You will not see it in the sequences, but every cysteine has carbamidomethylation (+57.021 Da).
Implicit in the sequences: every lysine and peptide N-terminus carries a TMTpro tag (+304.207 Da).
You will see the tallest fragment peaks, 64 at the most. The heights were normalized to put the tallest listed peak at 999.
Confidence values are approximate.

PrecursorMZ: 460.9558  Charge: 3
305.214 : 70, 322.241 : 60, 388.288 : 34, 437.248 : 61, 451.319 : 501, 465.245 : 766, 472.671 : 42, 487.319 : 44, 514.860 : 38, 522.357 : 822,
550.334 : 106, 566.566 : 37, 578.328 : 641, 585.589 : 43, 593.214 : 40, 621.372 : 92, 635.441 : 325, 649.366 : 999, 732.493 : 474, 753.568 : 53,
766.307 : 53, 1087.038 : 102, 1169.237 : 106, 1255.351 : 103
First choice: unidentified

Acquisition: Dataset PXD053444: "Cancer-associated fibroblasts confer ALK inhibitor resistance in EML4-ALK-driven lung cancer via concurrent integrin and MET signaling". The sample is from Homo sapiens. Experimental condition: run type: fraction series; extract: whole proteome (no phospho-enrichment); tmt channels: vehicle (DMSO) or ALK inhibitor (AL1), monoculture or coculture with fibroblasts, 4 replicates each; fraction: 23. Digestion: trypsin. Instrument of acquisition: Q Exactive.